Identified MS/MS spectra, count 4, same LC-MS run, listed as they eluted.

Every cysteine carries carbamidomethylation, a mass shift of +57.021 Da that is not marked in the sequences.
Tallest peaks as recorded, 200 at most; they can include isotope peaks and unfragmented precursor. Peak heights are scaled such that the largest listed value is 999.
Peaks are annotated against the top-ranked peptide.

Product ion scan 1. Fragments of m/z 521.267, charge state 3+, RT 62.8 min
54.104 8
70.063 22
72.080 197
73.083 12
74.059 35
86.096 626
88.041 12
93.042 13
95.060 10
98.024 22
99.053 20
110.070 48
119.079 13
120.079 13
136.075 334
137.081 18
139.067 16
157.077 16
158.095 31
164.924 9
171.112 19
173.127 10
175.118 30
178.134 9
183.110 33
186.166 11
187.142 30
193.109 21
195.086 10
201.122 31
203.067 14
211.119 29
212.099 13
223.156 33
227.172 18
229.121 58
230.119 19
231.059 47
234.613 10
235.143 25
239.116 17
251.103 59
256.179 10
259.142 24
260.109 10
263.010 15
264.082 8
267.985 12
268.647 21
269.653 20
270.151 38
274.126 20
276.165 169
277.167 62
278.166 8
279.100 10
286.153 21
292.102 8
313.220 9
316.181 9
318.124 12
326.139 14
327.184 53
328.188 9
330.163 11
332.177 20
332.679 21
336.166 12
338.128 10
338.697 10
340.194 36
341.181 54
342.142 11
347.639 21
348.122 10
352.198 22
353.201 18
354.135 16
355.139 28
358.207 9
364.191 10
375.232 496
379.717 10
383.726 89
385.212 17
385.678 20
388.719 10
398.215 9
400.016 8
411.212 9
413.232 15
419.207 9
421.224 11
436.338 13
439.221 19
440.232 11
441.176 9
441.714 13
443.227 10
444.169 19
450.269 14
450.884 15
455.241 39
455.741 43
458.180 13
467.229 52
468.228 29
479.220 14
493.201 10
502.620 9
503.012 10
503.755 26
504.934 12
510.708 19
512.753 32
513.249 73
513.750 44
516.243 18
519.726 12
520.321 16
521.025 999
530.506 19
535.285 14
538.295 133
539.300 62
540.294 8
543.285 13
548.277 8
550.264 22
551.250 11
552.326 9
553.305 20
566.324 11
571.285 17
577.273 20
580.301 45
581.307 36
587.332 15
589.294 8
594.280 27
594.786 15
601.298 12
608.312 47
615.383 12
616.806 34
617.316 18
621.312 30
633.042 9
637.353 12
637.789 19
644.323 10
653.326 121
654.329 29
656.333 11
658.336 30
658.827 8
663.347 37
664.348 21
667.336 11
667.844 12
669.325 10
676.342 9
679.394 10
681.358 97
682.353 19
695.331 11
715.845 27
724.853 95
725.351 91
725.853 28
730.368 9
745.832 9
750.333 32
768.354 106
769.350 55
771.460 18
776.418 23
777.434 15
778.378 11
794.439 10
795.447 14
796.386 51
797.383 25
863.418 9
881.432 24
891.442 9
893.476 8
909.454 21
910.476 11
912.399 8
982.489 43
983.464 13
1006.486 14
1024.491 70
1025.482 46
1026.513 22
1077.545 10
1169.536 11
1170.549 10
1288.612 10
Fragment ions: 175.118 [y1] | 276.165 [y2] | 375.232 [y3] | 538.295 [y4] | 653.326 [y5] | 768.354 [y6] | 881.432 [y7] | 982.489 [y8] | 548.277 [y9++] | 616.806 [y10++] | 667.336 [y11++] | 724.853 [y12++] | 229.121 [b2] | 330.163 [b3] | 467.229 [b4] | 580.301 [b5] | 681.358 [b6] | 341.181 [b6++] | 794.439 [b7] | 909.454 [b8] | 455.241 [b8++] | 1024.491 [b9] | 512.753 [b9++] | 594.280 [b10++] | 158.095 [y1-NH3] | 259.142 [y2-NH3] | 358.207 [y3-NH3] | 750.333 [y6-H2O] | 863.418 [y7-H2O] | 1077.545 [y9-H2O] | 608.312 [y10-NH3++] | 658.336 [y11-H2O++] | 658.827 [y11-NH3++] | 715.845 [y12-H2O++] | 663.347 [b6-H2O] | 332.177 [b6-H2O++] | 776.418 [b7-H2O] | 388.719 [b7-H2O++] | 891.442 [b8-H2O] | 1006.486 [b9-H2O] | 503.755 [b9-H2O++] | 1169.536 [b10-H2O] | 201.122 [a2] | 203.067 [int DD-CO] | 231.059 [int DD] | 352.198 [int THL] | 72.080 [immonium V] | 74.059 [immonium T] | 86.096 [immonium L/I] | 110.070 [immonium H] | 136.075 [immonium Y] | 73.083 [immonium V M+1] | 277.167 [y2 M+1] | 455.741 [b8++ M+1] | 468.228 [b4 M+1] | 539.300 [y4 M+1] | 594.786 [b10++ M+1] | 654.329 [y5 M+1] | 664.348 [b6-H2O M+1] | 667.844 [y11++ M+1] | 725.351 [y12++ M+1] | 725.853 [y12++ M+2] | 769.350 [y6 M+1] | 1170.549 [b10-H2O M+1]
Candidate: LDTHLTLDDYVTR
Confidence: confident, 99%
Also possible: n/a
Chemical formula: C68H108N18O24
Observed mass: 1560.779 Da

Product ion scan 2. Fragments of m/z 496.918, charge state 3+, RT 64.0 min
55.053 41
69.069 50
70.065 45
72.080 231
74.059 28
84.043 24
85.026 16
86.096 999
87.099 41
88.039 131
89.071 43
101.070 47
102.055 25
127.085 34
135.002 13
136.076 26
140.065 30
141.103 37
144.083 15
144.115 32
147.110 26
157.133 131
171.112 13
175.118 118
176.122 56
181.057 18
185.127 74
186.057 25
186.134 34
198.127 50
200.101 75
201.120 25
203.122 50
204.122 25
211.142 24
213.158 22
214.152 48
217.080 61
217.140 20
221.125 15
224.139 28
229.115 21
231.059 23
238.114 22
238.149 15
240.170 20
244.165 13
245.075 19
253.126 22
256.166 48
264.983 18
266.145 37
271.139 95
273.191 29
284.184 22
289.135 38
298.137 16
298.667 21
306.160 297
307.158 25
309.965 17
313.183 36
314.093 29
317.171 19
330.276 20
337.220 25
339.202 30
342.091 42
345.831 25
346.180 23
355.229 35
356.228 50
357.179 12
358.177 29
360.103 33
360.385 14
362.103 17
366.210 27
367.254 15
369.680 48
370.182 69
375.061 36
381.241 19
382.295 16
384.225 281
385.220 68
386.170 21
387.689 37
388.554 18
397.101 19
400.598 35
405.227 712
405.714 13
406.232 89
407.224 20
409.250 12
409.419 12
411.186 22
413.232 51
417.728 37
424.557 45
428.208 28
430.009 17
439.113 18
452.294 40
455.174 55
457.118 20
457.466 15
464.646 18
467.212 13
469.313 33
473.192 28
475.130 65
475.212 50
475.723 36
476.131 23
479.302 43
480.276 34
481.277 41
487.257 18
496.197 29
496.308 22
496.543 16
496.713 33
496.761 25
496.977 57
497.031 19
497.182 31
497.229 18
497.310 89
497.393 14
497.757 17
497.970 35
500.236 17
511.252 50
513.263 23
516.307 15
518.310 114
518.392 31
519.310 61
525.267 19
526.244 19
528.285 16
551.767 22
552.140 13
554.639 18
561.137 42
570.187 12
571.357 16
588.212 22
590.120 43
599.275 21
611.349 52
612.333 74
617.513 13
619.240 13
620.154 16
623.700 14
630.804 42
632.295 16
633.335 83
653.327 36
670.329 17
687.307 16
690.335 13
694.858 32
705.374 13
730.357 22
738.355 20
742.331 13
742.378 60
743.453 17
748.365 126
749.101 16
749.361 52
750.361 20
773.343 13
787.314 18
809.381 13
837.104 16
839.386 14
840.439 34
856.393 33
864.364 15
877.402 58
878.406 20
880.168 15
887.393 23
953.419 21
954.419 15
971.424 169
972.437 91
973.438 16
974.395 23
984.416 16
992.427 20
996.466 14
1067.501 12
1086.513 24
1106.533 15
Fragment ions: 175.118 [y1] | 306.160 [y2] | 405.227 [y3] | 518.310 [y4] | 633.335 [y5] | 317.171 [y5++] | 748.365 [y6] | 877.402 [y7] | 992.427 [y8] | 185.127 [b2] | 256.166 [b3] | 384.225 [b4] | 612.333 [b6] | 856.393 [b8] | 971.424 [b9] | 289.135 [y2-NH3] | 730.357 [y6-H2O] | 366.210 [b4-H2O] | 479.302 [b5-H2O] | 480.276 [b5-NH3] | 839.386 [b8-NH3] | 953.419 [b9-H2O] | 1067.501 [b10-NH3] | 157.133 [a2] | 356.228 [a4] | 200.101 [int AQ] | 213.158 [int LV] | 217.080 [int DE-CO] | 231.059 [int DD] | 245.075 [int DE] | 271.139 [int AAQ] | 313.183 [int AQI] | 342.091 [int DED-H2O] | 357.179 [int QID] | 360.103 [int DED] | 475.130 [int DEDD] | 72.080 [immonium V] | 84.043 [immonium E-H2O] | 86.096 [immonium L/I] | 88.039 [immonium D] | 101.070 [immonium Q] | 102.055 [immonium E] | 87.099 [immonium L/I M+1] | 406.232 [y3 M+1] | 476.131 [int DEDD M+1] | 519.310 [y4 M+1] | 749.361 [y6 M+1] | 750.361 [y6 M+2] | 878.406 [y7 M+1] | 954.419 [b9-H2O M+1]
Candidate: LAAQIDEDDLVMR
Confidence: confident, 99%
Also possible: n/a
Chemical formula: C62H105N17O23S
Observed mass: 1487.732 Da

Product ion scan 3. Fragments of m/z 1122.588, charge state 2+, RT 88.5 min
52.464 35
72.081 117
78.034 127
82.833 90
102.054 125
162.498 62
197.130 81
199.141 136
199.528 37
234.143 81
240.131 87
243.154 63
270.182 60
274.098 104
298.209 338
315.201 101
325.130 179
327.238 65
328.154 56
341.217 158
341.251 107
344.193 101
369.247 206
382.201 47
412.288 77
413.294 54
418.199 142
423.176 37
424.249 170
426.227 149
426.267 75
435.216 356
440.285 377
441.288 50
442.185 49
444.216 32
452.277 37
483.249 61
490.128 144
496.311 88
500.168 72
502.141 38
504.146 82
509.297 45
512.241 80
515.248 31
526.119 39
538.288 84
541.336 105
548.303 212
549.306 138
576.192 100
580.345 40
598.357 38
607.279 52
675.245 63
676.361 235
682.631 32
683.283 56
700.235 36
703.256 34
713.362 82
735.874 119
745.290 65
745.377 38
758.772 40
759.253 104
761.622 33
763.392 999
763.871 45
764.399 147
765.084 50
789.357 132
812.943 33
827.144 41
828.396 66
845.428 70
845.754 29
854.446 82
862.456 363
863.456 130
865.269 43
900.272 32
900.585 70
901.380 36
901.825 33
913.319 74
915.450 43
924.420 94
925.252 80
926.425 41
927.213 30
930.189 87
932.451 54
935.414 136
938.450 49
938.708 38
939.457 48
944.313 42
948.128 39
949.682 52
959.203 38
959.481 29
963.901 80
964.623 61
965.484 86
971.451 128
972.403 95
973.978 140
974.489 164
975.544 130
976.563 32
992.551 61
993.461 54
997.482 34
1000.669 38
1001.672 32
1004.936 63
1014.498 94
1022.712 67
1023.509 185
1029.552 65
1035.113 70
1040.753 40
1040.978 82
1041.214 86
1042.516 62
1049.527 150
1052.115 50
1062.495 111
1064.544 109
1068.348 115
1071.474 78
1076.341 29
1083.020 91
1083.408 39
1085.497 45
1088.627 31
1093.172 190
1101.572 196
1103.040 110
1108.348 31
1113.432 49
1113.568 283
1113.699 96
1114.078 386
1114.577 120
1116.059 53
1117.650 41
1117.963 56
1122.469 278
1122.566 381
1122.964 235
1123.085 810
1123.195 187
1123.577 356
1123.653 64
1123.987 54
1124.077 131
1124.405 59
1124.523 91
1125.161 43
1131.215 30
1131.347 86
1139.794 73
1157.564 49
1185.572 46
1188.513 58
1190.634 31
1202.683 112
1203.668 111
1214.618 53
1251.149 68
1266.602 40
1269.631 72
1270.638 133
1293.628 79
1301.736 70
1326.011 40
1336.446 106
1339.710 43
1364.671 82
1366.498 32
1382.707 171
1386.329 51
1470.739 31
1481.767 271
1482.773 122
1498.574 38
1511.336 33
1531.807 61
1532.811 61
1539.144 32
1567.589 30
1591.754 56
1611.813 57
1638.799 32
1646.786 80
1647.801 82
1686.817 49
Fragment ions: 234.143 [y2] | 435.216 [y4] | 548.303 [y5] | 676.361 [y6] | 763.392 [y7] | 862.456 [y8] | 975.544 [y9] | 1088.627 [y10] | 1202.683 [y11] | 1301.736 [y12] | 1531.807 [y14] | 1646.786 [y15] | 938.450 [y18++] | 973.978 [y19++] | 1023.509 [y20++] | 199.141 [b2] | 298.209 [b3] | 369.247 [b4] | 440.285 [b5] | 541.336 [b6] | 598.357 [b7] | 828.396 [b9] | 1042.516 [b11] | 1269.631 [b13] | 1382.707 [b14] | 1481.767 [b15] | 418.199 [y4-NH3] | 745.377 [y7-H2O] | 845.428 [y8-NH3] | 1686.817 [y16-NH3] | 965.484 [y19-NH3++] | 1014.498 [y20-H2O++] | 1064.544 [y21-NH3++] | 580.345 [b7-H2O] | 1364.671 [b14-H2O] | 341.251 [a4] | 412.288 [a5] | 1113.568 [prec-H2O++] | 270.182 [int VVA] | 341.217 [int NLL] | 72.081 [immonium V] | 441.288 [b5 M+1] | 549.306 [y5 M+1] | 764.399 [y7 M+1] | 863.456 [y8 M+1] | 1114.078 [prec-H2O++ M+1] | 1114.577 [prec-H2O++ M+2] | 1482.773 [b15 M+1] | 1532.811 [y14 M+1] | 1647.801 [y15 M+1]
Candidate: VVVAATGDDDVNLLVSQLSNSK
Confidence: confident, 99%
Also possible: n/a
Chemical formula: C95H162N26O36
Observed mass: 2243.161 Da

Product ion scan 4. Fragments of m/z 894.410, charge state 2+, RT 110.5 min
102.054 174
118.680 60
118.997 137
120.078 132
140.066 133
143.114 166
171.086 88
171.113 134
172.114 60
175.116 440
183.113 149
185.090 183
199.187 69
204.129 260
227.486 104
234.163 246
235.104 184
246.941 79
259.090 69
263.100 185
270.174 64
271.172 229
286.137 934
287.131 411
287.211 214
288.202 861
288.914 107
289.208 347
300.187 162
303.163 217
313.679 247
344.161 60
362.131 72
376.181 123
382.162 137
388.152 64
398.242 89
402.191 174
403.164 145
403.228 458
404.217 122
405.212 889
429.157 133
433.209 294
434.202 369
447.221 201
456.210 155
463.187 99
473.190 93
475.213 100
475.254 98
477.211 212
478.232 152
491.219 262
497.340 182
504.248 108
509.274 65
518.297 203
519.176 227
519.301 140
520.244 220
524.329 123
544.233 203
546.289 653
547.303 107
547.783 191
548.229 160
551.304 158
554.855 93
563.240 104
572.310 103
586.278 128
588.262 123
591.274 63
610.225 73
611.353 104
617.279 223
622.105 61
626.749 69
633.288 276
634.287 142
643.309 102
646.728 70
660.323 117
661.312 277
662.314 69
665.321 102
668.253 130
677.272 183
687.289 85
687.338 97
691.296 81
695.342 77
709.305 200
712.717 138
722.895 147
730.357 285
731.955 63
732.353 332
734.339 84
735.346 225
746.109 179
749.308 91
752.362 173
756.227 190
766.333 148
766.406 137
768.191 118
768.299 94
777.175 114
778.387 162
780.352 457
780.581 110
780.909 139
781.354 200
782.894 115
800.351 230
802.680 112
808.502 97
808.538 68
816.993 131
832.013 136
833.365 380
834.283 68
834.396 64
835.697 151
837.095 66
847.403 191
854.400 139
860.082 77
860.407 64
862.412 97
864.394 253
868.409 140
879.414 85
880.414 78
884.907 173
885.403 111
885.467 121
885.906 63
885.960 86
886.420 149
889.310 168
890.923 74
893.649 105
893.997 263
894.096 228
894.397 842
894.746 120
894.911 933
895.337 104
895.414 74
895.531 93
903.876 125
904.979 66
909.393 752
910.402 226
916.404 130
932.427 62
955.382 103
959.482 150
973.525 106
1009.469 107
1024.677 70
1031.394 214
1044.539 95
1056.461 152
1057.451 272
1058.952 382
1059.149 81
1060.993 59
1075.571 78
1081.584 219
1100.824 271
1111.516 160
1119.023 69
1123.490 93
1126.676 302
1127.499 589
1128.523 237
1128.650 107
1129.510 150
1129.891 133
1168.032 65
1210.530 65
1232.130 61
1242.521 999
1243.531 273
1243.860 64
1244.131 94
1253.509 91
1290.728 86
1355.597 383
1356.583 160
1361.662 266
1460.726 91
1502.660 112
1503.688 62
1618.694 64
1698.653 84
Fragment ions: 175.116 [y1] | 288.202 [y2] | 403.228 [y3] | 665.321 [y5] | 780.352 [y6] | 909.393 [y7] | 1056.461 [y8] | 1127.499 [y9] | 1242.521 [y10] | 1355.597 [y11] | 1502.660 [y12] | 171.113 [b2] | 286.137 [b3] | 433.209 [b4] | 546.289 [b5] | 661.312 [b6] | 732.353 [b7] | 879.414 [b8] | 1123.490 [b10] | 271.172 [y2-NH3] | 800.351 [y13-H2O++] | 643.309 [b6-H2O] | 405.212 [a4] | 518.297 [a5] | 447.221 [int ADFI] | 102.054 [immonium E] | 120.078 [immonium F] | 289.208 [y2 M+1] | 519.301 [a5 M+1] | 662.314 [b6 M+1] | 781.354 [y6 M+1] | 880.414 [b8 M+1] | 910.402 [y7 M+1] | 1243.531 [y10 M+1]
Candidate: VADFIDAFEDDFDIR
Confidence: confident, 99%
Also possible: n/a
Chemical formula: C81H114N18O28
Observed mass: 1786.805 Da

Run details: This sample is of Haloferax mediterranei ATCC 33500 origin. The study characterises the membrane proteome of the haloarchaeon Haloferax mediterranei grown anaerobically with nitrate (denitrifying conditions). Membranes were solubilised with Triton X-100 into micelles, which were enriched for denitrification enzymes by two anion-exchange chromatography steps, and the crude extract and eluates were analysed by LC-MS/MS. Conditions of this sample: strain: R-4 (ATCC 33500); material: membrane fraction (detergent micelles); genotype: wild type; treatment: anaerobic with 50 mM nitrate (denitrifying); time: 6 days anaerobic incubation; medium: 20% salt water with 0.5% yeast extract; extract: Triton X-100 solubilised membrane proteins; method: reversed-phase peptide LC, positive ESI QTOF, Auto MS/MS. Digestion of the proteins employed trypsin. Fragmentation mode: CID.